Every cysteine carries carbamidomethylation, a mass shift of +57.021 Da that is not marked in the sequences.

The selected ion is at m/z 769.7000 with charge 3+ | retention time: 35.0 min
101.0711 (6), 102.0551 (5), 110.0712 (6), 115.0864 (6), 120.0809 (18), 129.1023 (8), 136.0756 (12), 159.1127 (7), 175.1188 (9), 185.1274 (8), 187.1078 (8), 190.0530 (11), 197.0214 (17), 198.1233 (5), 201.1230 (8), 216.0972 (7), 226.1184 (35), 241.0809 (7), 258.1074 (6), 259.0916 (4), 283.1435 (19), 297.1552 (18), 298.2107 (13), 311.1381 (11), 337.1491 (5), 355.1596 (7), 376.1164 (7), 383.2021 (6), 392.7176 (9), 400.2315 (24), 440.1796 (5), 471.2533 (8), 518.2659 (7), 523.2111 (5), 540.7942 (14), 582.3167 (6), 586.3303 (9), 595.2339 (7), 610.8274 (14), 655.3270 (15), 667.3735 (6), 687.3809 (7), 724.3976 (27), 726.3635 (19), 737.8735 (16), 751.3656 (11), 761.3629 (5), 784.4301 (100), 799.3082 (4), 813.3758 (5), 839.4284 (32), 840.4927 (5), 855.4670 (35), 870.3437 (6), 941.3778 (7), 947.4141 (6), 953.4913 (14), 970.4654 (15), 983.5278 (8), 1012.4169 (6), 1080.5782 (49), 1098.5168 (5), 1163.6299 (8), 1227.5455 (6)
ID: EEEGPAGEAAASQPQAPTSVPGAR
Confidence: high, 99%
Modified residues: none
Monoisotopic mass: 2306.0775 Da
Mass error: +0.3 ppm
Share of listed intensity explained: 52%
Bonds covered: 13 of 23
Protein: DNA polymerase epsilon subunit 4 (POLE4, Q9NR33)
Protein's organism: Homo sapiens
Precursor neutral mass: 2306.078 Da
Peak labels: 101.0711 is imm Q; 102.0551 is a(1); 159.1127 is int(SV-28); 175.1188 is y(1); 187.1078 is int(SV); 198.1233 is int(QP-28); 216.0972 is int(SQ); 226.1184 is int(QP); 241.0809 is b(2)-18; 258.1074 is int(AGE); 259.0916 is b(2); 297.1552 is int(PQA); 355.1596 is int(EGPA); 383.2021 is y(4)-17; 392.7176 is y(8)^2+; 400.2315 is y(4); 540.7942 is y(11)^2+; 586.3303 is y(6); 595.2339 is b(6)-18; 687.3809 is y(7); 784.4301 is y(8); 799.3082 is b(8); 855.4670 is y(9); 870.3437 is b(9); 941.3778 is b(10); 983.5278 is y(10); 1012.4169 is b(11); 1080.5782 is y(11)

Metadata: Sample: Homo sapiens. Peptides were produced with trypsin as the protease. The spectra were recorded with HCD fragmentation.